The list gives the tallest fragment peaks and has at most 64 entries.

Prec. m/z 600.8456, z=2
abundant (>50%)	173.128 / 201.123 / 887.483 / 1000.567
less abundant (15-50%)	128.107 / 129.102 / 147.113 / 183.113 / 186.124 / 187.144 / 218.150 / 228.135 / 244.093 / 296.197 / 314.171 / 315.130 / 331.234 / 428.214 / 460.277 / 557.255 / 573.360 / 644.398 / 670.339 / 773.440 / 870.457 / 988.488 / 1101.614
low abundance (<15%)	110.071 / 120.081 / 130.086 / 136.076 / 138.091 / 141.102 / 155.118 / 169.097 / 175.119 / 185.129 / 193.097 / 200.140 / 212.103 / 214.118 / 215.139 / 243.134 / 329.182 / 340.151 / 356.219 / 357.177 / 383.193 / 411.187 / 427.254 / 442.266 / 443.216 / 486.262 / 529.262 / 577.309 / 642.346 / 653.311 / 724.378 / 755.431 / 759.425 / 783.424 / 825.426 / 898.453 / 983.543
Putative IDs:
1. VTINEAIEIAK: 0.60
2. VTLNEAIEIAK: 0.40
The sequence fits with Ile and with Leu.
Neutral mass: 1199.677 Da
Annotation (best match): 129.102 [y1-H2O], 130.086 [y1-NH3], 147.113 [y1], 173.128 [a2], 183.113 [b2-H2O], 185.129 [int(AI)], 187.144 [int(TI-CO)], 200.140 [y2-H2O], 201.123 [b2], 215.139 [int(TI)], 218.150 [y2], 228.135 [int(IN)], 243.134 [int(IE)], 244.093 [int(NE)], 296.197 [b3-H2O], 314.171 [int(EAI)], 315.130 [int(NEA)], 329.182 [int(TIN)], 331.234 [y3], 356.219 [int(IEI)], 357.177 [int(INE)], 427.254 [int(AIEI)], 428.214 [int(INEA)], 442.266 [y4-H2O], 443.216 [int(EAIE)], 460.277 [y4], 573.360 [y5], 644.398 [y6], 755.431 [y7-H2O], 773.440 [y7], 870.457 [b8], 887.483 [y8], 983.543 [b9], 1000.567 [y9], 1101.614 [y10]

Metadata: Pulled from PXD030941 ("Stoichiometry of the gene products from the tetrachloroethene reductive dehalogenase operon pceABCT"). Species of origin: Dehalobacter restrictus. Protease for the digest: trypsin. These are HCD spectra acquired on Orbitrap Exploris 480.